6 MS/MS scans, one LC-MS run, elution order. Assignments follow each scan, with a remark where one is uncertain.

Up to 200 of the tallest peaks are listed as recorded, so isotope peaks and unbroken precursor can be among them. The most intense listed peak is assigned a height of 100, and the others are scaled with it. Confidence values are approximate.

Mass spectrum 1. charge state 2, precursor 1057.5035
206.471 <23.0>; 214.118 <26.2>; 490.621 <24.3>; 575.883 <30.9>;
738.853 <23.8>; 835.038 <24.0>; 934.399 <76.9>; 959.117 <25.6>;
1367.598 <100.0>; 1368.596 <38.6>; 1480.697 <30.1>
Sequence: AAAYSK(ac)LGNYVGAVQDC(cam)ER
Conf.: 60%
Neutral mass: 2112.992 Da
Fragment annotation: 214.118 = b_3, 934.399 = y_8, 1367.598 = y_12, 1368.596 = y_12+i, 1480.697 = y_13

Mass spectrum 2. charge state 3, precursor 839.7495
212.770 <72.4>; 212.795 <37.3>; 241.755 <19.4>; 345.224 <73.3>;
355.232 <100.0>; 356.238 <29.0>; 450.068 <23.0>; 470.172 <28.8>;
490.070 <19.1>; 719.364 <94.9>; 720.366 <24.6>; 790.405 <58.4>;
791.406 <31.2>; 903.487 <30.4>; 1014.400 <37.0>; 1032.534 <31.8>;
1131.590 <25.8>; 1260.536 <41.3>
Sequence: ALK(ac)PPC(cam)DLSM(ox)QSVEIAGTTDGIR
Conf.: 85%
PTMs: acetylation on K3, carbamidomethylation on C6 and oxidation on M10
Molecular formula: C105H177N29O38S2
Protein's organism: Mus musculus
Neutral mass: 2516.227 Da
Fragment annotation: 345.224 = y_3, 355.232 = b_3, 356.238 = b_3+i, 470.172 = internal PPC(cam)D, 719.364 = y_7, 720.366 = y_7+i, 790.405 = y_8, 791.406 = y_8+i, 903.487 = y_9, 1032.534 = y_10, 1131.590 = y_11

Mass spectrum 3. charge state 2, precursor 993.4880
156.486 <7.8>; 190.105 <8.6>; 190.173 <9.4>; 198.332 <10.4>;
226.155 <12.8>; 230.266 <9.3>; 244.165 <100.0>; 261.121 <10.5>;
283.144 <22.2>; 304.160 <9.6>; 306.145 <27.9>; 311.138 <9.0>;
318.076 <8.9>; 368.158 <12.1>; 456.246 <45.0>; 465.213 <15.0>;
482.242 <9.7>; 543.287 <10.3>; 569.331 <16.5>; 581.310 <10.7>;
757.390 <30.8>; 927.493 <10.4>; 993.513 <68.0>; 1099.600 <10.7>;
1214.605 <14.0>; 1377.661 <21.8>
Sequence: AAYFGVYDTAK(ac)GMLPDPK
Conf.: 99%
PTMs: acetylation on K11
Molecular formula: C92H136N20O27S
Protein's organism: Mus musculus
Neutral mass: 1984.961 Da
Fragment annotation: 226.155 = y_2-H2O, 244.165 = y_2, 283.144 = internal YF-CO, 306.145 = b_3, 311.138 = internal YF, 368.158 = internal YFG, 456.246 = y_4, 569.331 = y_5, 757.390 = y_7, 927.493 = y_8, 1099.600 = y_10, 1214.605 = y_11, 1377.661 = y_12

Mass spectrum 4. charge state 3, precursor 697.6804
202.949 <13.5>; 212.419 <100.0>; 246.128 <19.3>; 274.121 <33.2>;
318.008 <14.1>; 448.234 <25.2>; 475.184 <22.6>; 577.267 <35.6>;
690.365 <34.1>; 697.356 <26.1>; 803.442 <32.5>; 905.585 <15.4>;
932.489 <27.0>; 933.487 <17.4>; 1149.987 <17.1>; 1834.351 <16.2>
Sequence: LC(cam)LPDFDK(ac)QELLEC(cam)IR
Conf.: 90%
PTMs: carbamidomethylation on C2, acetylation on K8 and carbamidomethylation on C14
Molecular formula: C91H147N23O29S2
Neutral mass: 2090.019 Da
Fragment annotation: 246.128 = a_2, 274.121 = b_2, 448.234 = y_3, 475.184 = internal PDFD, 577.267 = y_4, 690.365 = y_5, 803.442 = y_6, 932.489 = y_7, 933.487 = y_7+i

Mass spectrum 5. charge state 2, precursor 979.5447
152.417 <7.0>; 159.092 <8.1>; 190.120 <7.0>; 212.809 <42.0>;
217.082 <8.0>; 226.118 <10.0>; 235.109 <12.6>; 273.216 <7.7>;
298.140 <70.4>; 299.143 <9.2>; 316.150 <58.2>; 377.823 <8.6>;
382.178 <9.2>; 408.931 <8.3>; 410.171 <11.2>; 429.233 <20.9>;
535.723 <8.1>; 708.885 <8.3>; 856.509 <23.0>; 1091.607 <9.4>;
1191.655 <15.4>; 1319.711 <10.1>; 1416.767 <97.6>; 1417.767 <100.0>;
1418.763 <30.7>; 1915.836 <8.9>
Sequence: DTVLLPQTSFPMK(ac)LLGR
Conf.: 90%
PTMs: acetylation on K13
Molecular formula: C89H148N22O25S
Protein's organism: Mus musculus
Neutral mass: 1957.075 Da
Fragment annotation: 217.082 = b_2, 226.118 = internal PQ, 235.109 = internal SF, 298.140 = b_3-H2O, 299.143 = b_3-H2O+i, 316.150 = b_3, 429.233 = b_4, 708.885 = y_12²⁺, 856.509 = y_7, 1191.655 = y_10, 1319.711 = y_11, 1416.767 = y_12, 1417.767 = y_12+i, 1418.763 = y_12+2i

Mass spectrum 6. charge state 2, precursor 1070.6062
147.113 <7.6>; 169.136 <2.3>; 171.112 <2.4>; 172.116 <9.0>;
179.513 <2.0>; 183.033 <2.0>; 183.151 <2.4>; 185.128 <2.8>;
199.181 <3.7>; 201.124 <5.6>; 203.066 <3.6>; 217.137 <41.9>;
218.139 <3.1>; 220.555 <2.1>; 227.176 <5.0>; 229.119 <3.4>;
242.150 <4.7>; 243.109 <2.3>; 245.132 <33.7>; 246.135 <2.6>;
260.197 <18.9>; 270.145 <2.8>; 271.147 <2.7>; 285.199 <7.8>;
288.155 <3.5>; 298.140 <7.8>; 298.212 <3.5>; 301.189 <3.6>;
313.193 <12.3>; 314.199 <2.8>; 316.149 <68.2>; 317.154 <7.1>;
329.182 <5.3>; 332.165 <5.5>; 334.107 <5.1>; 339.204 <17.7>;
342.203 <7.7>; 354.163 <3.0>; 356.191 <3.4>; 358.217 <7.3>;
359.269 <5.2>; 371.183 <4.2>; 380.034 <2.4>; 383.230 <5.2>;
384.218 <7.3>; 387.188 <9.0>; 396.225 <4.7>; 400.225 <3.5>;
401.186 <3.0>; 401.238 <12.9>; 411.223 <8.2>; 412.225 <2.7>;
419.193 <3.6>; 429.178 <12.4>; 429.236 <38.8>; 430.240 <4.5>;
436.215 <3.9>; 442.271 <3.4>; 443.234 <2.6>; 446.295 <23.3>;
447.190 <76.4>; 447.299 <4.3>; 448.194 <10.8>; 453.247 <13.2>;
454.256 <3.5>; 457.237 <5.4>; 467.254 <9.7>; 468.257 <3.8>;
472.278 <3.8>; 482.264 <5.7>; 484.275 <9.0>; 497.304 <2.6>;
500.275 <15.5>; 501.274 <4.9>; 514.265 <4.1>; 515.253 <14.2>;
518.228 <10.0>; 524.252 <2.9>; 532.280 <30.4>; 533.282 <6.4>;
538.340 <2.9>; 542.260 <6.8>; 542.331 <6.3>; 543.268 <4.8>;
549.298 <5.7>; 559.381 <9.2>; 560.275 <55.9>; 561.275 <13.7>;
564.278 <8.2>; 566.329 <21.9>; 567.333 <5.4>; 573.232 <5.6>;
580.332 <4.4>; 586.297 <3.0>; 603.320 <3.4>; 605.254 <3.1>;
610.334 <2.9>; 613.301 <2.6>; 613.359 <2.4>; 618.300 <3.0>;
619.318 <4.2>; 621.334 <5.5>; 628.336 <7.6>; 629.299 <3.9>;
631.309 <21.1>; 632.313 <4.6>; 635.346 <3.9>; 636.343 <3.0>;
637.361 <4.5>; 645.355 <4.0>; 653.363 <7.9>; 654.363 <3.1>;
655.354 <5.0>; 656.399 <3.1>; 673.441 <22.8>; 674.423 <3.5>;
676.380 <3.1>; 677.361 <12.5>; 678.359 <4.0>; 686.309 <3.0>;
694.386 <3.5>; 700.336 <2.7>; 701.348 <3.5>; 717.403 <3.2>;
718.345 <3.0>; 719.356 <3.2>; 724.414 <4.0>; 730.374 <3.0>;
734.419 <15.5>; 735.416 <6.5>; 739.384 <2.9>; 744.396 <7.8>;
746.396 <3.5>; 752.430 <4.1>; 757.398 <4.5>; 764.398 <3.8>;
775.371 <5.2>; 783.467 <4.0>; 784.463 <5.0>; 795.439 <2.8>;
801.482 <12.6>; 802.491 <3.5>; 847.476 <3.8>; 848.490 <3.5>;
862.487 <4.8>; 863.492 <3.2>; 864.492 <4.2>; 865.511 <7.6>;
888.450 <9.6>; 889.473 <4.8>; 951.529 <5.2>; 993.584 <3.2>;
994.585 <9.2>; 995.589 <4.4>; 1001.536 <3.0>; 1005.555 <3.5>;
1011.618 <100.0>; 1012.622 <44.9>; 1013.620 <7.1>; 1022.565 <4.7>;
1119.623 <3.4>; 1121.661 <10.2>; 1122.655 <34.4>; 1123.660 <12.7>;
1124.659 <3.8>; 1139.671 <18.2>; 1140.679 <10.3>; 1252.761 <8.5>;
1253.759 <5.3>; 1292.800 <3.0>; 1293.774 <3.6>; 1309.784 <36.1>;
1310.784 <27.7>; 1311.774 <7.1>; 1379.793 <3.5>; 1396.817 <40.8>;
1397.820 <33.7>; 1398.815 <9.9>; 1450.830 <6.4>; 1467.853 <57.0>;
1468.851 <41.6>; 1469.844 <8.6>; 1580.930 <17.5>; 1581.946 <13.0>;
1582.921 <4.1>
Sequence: MISDLIASGIQPLQNLSVLK
Conf.: 99%
PTMs: none
Molecular formula: C95H166N24O29S
Protein's organism: Mus musculus
Neutral mass: 2139.198 Da
Fragment annotation: 147.113 = y_1, 171.112 = internal GI, 185.128 = internal IA, 199.181 = internal LI-CO, 201.124 = internal IS, 203.066 = internal SD, 217.137 = a_2, 218.139 = a_2+i, 227.176 = internal LI, 229.119 = internal DL, 242.150 = internal IQ, 243.109 = internal QN, 245.132 = b_2, 246.135 = b_2+i, 260.197 = y_2, 298.140 = internal ISD-H2O, 298.212 = internal LIA, 316.149 = internal ISD, 317.154 = internal ISD+i, 329.182 = internal IASG, 332.165 = b_3, 339.204 = internal IQP, 342.203 = internal DLI, 356.191 = internal LQN, 359.269 = y_3, 396.225 = internal GIQP, 419.193 = a_4, 429.178 = b_4-H2O, 429.236 = internal ISDL, 430.240 = internal ISDL+i, 446.295 = y_4, 447.190 = b_4, 447.299 = y_4+i, 448.194 = b_4+i, 453.247 = internal PLQN, 532.280 = a_5, 533.282 = a_5+i, 542.260 = b_5-H2O, 543.268 = b_5-H2O+i, 559.381 = y_5, 560.275 = b_5, 561.275 = b_5+i, 566.329 = internal PLQNL, 567.333 = internal PLQNL+i, 653.363 = internal PLQNLS, 654.363 = internal PLQNLS+i, 655.354 = b_6-H2O, 656.399 = y_6-NH3, 744.396 = b_7, 783.467 = y_7-H2O, 784.463 = y_7-NH3, 801.482 = y_7, 802.491 = y_7+i, 888.450 = b_9, 994.585 = y_9-NH3, 995.589 = y_9-NH3+i, 1001.536 = b_10, 1011.618 = y_9, 1012.622 = y_9+i, 1013.620 = y_9+2i, 1121.661 = y_10-H2O, 1122.655 = y_10-NH3, 1123.660 = y_10-NH3+i, 1124.659 = y_10-NH3+2i, 1139.671 = y_10, 1140.679 = y_10+i, 1252.761 = y_11, 1253.759 = y_11+i, 1309.784 = y_12, 1310.784 = y_12+i, 1379.793 = y_13-NH3, 1396.817 = y_13, 1397.820 = y_13+i, 1398.815 = y_13+2i, 1450.830 = y_14-NH3, 1467.853 = y_14, 1468.851 = y_14+i, 1469.844 = y_14+2i, 1580.930 = y_15, 1581.946 = y_15+i

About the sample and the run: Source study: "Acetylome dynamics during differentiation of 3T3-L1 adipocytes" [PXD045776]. Sample species: Mus musculus. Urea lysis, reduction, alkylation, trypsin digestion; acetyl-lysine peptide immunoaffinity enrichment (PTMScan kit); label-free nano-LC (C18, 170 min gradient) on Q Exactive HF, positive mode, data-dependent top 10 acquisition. The sample: strain: 3T3-L1; material: differentiating adipocyte cells; extract: acetyl-lysine peptide immunoaffinity enrichment. Protein cleavage by trypsin. Spectra from Q Exactive HF.